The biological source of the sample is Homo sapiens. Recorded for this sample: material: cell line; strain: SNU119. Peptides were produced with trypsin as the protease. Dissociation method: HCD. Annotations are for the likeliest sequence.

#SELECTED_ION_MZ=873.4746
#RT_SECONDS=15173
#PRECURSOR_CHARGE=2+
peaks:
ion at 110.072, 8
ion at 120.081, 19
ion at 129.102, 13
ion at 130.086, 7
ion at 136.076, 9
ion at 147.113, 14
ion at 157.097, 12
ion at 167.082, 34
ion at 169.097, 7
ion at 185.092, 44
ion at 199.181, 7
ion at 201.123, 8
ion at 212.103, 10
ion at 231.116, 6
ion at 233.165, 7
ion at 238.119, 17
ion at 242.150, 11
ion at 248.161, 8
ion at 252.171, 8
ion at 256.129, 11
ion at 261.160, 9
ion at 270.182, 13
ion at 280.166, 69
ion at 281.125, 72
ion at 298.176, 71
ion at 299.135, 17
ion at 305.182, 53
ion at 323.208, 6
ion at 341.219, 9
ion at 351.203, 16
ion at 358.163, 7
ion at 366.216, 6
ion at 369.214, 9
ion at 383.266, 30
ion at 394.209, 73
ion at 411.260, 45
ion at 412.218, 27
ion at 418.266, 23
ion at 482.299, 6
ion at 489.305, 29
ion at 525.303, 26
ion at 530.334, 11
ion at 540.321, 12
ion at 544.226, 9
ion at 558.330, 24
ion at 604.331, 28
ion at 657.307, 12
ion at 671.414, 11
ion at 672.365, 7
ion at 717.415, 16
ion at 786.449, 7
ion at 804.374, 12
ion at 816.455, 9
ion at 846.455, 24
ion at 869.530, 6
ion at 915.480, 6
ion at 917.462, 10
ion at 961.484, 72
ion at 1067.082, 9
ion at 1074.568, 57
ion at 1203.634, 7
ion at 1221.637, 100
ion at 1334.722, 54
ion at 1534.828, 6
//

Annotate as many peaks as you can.
ion	m/z
y1+ +K	147.113
y2+ +T	248.161
y3+ +G	305.182
y4+ +I	418.266
y5+ +A	489.305
y6+ +D	604.331
y7+ +L	717.415
y8+ +E	846.455
y9+ +D	961.484
y10+ +I	1074.568
y11+ +F	1221.637
y12+ +I	1334.722
y14+ +SI	1534.828
y15++ +P	816.455
b2+ +[+43.0058]-AP	212.103
b3+ +S	299.135
b4+ +I	412.218
b5+ +I	525.303
y1-H2O+	129.102
y1-NH3+	130.086
y11-H2O+	1203.634
b3-H2O+	281.125
b4-H2O+	394.209
internal-PS-CO	157.097
internal-PS-H2O	167.082
internal-PS	185.092
internal-SI	201.123
internal-IF-CO	233.165
internal-AIG	242.150
internal-IF	261.160
internal-PSI-H2O	280.166
internal-PSI	298.176
internal-IDE	358.163
internal-PSII	411.260
internal-PSIIF	558.330
internal-PSIIFI	671.414
immonium F	120.081

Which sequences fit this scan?
[+43.0058]-APSIIFIDELDAIGTK
Conf.: 0.99

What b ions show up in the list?
b2, b3, b4 and b5.

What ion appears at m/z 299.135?
m/z 299.135, ion b3+, the first 3 residues (APS), charge 1+.

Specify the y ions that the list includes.
y1, y2, y3, y4, y5, y6, y7, y8, y9, y10, y11, y12, y14 and y15.

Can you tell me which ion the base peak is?
The peak at m/z 1221.637 is assigned to y11+, which represents the last 11 residues (FIDELDAIGTK), charge 1+.